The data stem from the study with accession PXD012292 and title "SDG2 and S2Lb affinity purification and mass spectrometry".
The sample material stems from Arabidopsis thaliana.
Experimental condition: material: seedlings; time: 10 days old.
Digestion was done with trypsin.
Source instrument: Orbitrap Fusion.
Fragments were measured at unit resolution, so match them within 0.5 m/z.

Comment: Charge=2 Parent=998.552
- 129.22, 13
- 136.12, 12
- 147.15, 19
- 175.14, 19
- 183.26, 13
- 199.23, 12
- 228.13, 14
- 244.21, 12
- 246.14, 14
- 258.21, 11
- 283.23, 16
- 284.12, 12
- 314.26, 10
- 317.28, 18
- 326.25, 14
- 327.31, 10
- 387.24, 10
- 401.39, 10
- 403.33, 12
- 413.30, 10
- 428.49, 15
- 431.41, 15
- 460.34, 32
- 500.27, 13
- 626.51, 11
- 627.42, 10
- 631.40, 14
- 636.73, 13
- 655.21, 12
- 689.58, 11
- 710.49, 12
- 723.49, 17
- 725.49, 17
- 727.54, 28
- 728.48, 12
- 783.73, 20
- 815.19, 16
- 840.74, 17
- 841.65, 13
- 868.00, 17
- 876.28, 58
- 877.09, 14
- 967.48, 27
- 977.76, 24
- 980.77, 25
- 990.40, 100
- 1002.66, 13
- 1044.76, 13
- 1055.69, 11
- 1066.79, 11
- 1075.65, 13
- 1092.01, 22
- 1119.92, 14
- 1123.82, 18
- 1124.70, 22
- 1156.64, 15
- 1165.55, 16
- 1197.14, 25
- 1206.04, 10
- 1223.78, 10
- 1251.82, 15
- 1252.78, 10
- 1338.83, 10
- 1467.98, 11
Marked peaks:
129.22	a1 or y1-H2O
147.15	y1
246.14	y2
317.28	y3
413.30	y4-H2O
431.41	y4
460.34	b4
626.51	b12++ or y12-H2O++
710.49	b7-NH3
727.54	b7
876.28	b17++
1066.79	b10
1223.78	a12
1251.82	b12
1338.83	b13
Putative peptide: RFGVPGLPELNASQVNAVK
Posterior probability: 99%
Calculated monoisotopic mass: 1995.0902 Da; Backbone bonds with an ion: 9 of 18; Taxon: Arabidopsis thaliana; Measured neutral mass: 1995.089 Da